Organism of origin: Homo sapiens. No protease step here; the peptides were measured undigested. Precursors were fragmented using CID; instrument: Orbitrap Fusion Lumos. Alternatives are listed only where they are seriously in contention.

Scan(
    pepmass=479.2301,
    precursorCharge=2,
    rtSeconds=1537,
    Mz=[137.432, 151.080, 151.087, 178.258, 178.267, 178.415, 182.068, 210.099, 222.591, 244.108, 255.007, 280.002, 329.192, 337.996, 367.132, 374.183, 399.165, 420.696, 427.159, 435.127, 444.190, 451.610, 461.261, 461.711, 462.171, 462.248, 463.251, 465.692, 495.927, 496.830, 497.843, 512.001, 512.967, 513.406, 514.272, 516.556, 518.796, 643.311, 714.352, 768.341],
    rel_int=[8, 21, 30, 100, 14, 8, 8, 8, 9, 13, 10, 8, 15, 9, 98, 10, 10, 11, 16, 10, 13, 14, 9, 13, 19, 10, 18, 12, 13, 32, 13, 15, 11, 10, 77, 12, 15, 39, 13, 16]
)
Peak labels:
| m/z | ion |
|---|---|
| 244.108 | b2 |
| 329.192 | y3 |
| 444.190 | b4 |
| 514.272 | y5 |
| 643.311 | y6 |
| 714.352 | y7 |
| 768.341 | b7-17 |
What it could be:
- WGAEGQRPG: 98%
Modified residues: none
Chemical formula: C41H60N14O13
Calculated monoisotopic mass: 956.4464 Da
Precursor error: -0.8 ppm
Intensity explained: 24%
Species: Homo sapiens